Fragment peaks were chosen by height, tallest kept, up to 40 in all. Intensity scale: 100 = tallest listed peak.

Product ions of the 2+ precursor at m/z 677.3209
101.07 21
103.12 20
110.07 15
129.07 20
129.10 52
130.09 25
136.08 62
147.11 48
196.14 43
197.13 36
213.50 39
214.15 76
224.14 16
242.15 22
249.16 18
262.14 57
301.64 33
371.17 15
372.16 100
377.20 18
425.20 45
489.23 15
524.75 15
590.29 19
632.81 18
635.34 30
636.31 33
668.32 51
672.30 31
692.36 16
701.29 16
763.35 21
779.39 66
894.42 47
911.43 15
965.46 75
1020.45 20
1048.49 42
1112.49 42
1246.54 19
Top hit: QIM[+15.9949]ADSGPLYDK - 99%
Modified residues: oxidation on M3
Formula: C58H92N14O21S
Error: -0.7 ppm
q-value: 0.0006
Residues the ladder does not order: Q1-I2, P8-L9
Fragment ions: y1 = 147.11, y2 = 262.14, y3 = 425.20, y5 = 635.34, y6 = 692.36, y7 = 779.39, y8 = 894.42, y9 = 965.46, y10 = 1112.49, b2 = 242.15, y1-H2O = 129.10, y1-NH3 = 130.09, y10-CH4SO = 1048.49, b2-H2O = 224.14, b3-H2O = 371.17, b3-NH3 = 372.16, b7-H2O = 701.29, b9-H2O = 911.43, a1 = 101.07, a2 = 214.15, prec-H2O(2+) = 668.32, internal PLYD = 489.23, imm. Y = 136.08

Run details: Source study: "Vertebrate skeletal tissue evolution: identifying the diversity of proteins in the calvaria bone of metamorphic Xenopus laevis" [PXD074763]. Sample organism: Xenopus laevis. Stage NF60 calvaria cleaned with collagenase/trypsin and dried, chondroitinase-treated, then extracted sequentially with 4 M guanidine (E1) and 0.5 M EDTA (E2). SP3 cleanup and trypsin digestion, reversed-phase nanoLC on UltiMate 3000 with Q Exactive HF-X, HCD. Sample details: material: calvaria bone (frontoparietal); time: stage NF60 (metamorphic tadpole). Cleaved with trypsin. Spectra were recorded on Q Exactive HF-X using HCD fragmentation.